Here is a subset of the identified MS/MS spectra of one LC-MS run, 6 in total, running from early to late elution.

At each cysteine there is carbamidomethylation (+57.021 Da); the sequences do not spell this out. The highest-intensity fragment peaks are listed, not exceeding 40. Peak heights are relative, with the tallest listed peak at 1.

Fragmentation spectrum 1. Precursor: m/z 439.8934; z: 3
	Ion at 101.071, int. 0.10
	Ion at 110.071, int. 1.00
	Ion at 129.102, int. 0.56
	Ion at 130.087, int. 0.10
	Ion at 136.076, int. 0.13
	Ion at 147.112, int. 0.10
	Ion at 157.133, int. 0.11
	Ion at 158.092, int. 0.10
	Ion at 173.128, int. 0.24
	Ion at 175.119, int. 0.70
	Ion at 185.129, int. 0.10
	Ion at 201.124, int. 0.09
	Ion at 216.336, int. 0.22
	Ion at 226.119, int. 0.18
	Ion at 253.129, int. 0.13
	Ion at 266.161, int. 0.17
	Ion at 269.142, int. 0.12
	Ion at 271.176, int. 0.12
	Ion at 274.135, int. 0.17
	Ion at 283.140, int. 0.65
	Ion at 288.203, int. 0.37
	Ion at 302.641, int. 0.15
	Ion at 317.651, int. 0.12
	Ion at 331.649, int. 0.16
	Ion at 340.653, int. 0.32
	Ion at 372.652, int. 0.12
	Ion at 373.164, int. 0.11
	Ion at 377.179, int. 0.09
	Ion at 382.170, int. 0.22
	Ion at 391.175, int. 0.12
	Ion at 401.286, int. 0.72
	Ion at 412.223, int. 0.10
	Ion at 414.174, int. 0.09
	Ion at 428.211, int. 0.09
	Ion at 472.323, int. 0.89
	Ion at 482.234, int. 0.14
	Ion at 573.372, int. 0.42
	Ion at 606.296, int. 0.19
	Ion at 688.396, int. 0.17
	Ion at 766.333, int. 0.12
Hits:
* HKTDM[Oxidation]DTALIR as its M+1 isotope [very high, 98%]
Mods: oxidation on M5 | Formula: C54H93N17O19S | Intensity explained: 53% | Observed mass: 1316.658 Da (M+1 peak)
What each peak is: 110.071 [imm H], 157.133 [internal-AL-CO], 158.092 [y1-NH3], 175.119 [y1], 185.129 [internal-AL], 266.161 [b2], 271.176 [y2-NH3], 288.203 [y2], 372.652 [b6²⁺], 401.286 [y3], 414.174 [b7-H2O²⁺], 472.323 [y4], 482.234 [b4], 573.372 [y5], 688.396 [y6]

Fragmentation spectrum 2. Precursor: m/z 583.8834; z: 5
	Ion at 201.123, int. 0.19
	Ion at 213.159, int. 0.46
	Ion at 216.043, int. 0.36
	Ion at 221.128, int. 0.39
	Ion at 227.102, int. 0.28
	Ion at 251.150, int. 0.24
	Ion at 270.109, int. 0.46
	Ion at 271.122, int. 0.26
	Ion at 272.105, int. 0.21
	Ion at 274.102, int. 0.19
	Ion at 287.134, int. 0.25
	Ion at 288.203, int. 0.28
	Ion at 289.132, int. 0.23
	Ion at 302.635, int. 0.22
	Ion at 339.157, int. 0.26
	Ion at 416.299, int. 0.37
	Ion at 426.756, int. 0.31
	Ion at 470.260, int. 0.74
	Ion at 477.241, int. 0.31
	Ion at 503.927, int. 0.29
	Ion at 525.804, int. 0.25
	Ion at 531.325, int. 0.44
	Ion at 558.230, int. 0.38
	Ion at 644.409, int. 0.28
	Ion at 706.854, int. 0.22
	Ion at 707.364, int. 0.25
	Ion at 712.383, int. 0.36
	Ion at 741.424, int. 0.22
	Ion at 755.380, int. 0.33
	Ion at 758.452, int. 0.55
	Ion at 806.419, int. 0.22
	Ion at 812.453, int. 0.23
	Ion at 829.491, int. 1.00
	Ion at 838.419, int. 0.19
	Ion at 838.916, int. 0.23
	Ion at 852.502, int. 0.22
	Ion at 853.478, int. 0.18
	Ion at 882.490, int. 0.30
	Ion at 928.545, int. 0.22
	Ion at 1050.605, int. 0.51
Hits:
* CKPGDFGPELHPETGM[Oxidation]ESVANIDKLR as its M+2 isotope [high, 90%]
Mods: oxidation on M16 | Formula: C124H197N35O42S2 | Intensity explained: 43% | Observed mass: 2914.381 Da (M+2 peak)
What each peak is: 270.109 [internal-PGD], 271.122 [b2-H2O], 272.105 [b2-NH3], 288.203 [y2], 289.132 [b2], 416.299 [y3], 531.325 [y4], 558.230 [b5], 644.409 [y5], 741.424 [y6-NH3], 758.452 [y6], 806.419 [y15-CH4SO²⁺], 812.453 [y7-NH3], 829.491 [y7], 838.419 [y15²⁺], 838.916 [y15²⁺+i]

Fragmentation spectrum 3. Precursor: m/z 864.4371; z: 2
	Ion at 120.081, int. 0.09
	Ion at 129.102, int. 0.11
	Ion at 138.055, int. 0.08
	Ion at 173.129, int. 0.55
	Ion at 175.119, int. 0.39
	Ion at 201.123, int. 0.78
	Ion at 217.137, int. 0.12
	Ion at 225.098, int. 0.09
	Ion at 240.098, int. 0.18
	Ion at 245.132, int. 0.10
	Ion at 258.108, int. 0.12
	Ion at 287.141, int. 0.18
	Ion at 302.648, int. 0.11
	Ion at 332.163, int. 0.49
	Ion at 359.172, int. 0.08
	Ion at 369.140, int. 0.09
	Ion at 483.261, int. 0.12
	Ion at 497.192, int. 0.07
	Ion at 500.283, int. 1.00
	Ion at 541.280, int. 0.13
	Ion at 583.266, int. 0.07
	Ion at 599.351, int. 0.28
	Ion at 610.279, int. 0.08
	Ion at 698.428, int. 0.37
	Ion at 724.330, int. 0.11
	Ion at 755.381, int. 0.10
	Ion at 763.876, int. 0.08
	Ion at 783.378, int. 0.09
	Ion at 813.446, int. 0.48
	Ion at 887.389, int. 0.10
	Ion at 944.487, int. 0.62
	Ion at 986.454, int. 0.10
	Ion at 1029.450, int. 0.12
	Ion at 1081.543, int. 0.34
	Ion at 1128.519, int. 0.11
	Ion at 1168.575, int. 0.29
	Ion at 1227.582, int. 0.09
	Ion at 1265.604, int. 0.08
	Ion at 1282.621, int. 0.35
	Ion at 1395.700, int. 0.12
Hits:
* SIMLNSHMDVVPVER as its M+1 isotope [very high, 99%]
Mods: none | Formula: C73H123N21O23S2 | Intensity explained: 79% | Observed mass: 1726.860 Da (M+1 peak)
What each peak is: 173.129 [a2], 175.119 [y1], 201.123 [b2], 217.137 [internal-IM-CO], 225.098 [internal-SH], 245.132 [internal-IM], 332.163 [b3], 359.172 [internal-MLN], 483.261 [y4-NH3], 500.283 [y4], 541.280 [y9²⁺], 599.351 [y5], 755.381 [a7], 763.876 [y13²⁺], 783.378 [b7], 813.446 [y7], 944.487 [y8], 1029.450 [b9], 1081.543 [y9], 1128.519 [b10], 1168.575 [y10], 1227.582 [b11], 1265.604 [y11-NH3], 1282.621 [y11], 1395.700 [y12]

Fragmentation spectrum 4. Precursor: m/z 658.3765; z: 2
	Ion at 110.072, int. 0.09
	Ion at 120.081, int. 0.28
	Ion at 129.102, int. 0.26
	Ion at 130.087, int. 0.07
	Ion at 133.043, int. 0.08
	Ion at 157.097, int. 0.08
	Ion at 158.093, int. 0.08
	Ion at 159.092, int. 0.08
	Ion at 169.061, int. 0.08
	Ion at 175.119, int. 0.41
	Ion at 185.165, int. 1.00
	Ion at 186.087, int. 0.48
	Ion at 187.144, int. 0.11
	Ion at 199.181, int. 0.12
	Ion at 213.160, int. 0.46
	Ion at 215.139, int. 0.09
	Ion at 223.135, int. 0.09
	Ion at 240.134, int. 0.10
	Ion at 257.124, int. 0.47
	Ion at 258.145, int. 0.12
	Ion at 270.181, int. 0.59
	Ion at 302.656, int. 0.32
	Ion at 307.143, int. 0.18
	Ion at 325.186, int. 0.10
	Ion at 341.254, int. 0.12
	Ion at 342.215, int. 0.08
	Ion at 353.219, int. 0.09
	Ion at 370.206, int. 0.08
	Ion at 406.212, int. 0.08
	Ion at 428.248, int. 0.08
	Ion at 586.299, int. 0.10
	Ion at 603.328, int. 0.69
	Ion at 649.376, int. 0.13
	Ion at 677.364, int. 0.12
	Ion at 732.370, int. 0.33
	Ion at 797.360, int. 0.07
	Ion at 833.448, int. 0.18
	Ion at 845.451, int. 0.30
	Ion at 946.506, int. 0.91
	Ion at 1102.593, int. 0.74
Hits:
* IVGVTIEPMSIR as its M+1 isotope [very high, 99%]
Mods: none | Formula: C58H103N15O17S | Intensity explained: 65% | Observed mass: 1314.738 Da (M+1 peak)
What each peak is: 129.102 [internal-VG-CO], 157.097 [internal-VG], 158.093 [y1-NH3], 175.119 [y1], 185.165 [a2], 187.144 [internal-TI-CO], 213.160 [b2], 215.139 [internal-TI], 240.134 [internal-GVT-H2O], 258.145 [internal-GVT], 270.181 [b3], 586.299 [y5-NH3], 603.328 [y5], 732.370 [y6], 845.451 [y7], 946.506 [y8], 1102.593 [y10]

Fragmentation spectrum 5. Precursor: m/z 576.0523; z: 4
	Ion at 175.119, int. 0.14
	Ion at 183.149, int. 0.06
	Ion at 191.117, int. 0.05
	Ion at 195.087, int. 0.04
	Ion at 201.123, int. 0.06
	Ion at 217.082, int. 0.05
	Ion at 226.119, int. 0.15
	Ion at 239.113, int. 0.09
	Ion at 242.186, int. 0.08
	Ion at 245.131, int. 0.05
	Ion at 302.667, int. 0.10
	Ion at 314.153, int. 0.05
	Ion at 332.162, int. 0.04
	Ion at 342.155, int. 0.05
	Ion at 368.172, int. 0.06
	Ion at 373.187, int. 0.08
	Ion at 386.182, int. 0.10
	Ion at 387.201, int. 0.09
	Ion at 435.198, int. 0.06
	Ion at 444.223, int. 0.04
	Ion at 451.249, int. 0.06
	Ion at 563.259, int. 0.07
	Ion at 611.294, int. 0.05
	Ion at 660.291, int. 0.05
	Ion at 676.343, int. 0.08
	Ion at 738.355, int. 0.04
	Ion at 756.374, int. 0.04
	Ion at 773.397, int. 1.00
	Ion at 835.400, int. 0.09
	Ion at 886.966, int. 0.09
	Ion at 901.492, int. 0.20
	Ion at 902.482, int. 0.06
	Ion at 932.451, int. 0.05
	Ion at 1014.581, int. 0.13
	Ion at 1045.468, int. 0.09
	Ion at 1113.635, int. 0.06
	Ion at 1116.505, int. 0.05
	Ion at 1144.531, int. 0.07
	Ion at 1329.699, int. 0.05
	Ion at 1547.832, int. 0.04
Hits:
* AAFTHPQFATDVLKPLQMER as its M+1 isotope [very high, 99%]
Mods: none | Formula: C104H162N28O29S | Intensity explained: 73% | Observed mass: 2300.180 Da (M+1 peak)
What each peak is: 175.119 [y1], 217.082 [internal-TD], 226.119 [internal-PQ], 239.113 [internal-TH], 242.186 [internal-LK], 368.172 [internal-FTH-H2O], 373.187 [b4-H2O], 386.182 [internal-FTH], 387.201 [y6²⁺], 435.198 [y3], 444.223 [internal-PQFA], 451.249 [y7²⁺], 563.259 [y4], 676.343 [y5], 756.374 [y6-NH3], 773.397 [y6], 886.966 [y15²⁺], 901.492 [y7], 1014.581 [y8], 1113.635 [y9], 1329.699 [y11], 1547.832 [y13]

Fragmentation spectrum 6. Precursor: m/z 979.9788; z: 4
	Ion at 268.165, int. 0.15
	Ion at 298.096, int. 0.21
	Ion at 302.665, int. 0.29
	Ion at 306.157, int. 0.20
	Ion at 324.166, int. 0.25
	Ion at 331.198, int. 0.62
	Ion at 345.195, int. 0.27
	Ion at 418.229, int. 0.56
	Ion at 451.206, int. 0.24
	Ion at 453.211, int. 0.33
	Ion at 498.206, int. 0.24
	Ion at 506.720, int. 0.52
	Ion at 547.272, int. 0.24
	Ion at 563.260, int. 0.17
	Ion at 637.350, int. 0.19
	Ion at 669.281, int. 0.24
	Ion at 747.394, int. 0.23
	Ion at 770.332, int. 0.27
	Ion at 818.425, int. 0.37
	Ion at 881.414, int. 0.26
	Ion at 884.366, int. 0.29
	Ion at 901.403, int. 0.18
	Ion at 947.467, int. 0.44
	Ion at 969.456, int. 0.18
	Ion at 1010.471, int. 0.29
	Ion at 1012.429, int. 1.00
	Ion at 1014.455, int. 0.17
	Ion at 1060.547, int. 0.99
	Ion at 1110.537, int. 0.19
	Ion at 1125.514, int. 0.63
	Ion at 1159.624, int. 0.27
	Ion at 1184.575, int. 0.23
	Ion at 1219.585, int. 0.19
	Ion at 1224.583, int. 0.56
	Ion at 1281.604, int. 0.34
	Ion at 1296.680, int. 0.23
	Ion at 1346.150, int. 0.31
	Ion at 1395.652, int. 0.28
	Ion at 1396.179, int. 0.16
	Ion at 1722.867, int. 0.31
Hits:
* VSHESETNQLVGPVAFTVHCPDVDHVLEATVESPSK as its M+2 isotope [very high, 99%]
Mods: only the fixed ones | Formula: C169H264N46O59S | Intensity explained: 81% | Observed mass: 3915.886 Da (M+2 peak)
What each peak is: 268.165 [internal-PVA], 298.096 [internal-HC], 306.157 [b3-H2O], 324.166 [b3], 331.198 [y3], 418.229 [y4], 453.211 [b4], 498.206 [b9-NH3²⁺], 506.720 [b9²⁺], 547.272 [y5], 563.260 [b10²⁺], 669.281 [b6], 747.394 [y7], 770.332 [b7], 818.425 [y8], 884.366 [b8], 947.467 [y9], 1010.471 [y18²⁺], 1012.429 [b9], 1060.547 [y10], 1110.537 [y20²⁺], 1125.514 [b10], 1159.624 [y11], 1219.585 [y22²⁺], 1224.583 [b11], 1281.604 [b12], 1296.680 [y12], 1346.150 [y25²⁺], 1722.867 [y16]

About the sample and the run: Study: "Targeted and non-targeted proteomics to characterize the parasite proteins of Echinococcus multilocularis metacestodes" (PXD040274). The sample material stems from Echinococcus multilocularis. The sample: material: metacestode vesicle tissue; method: nanoLC C18, Q Exactive, data-dependent label-free. Digestion of the proteins employed trypsin. The method of fragmentation was HCD.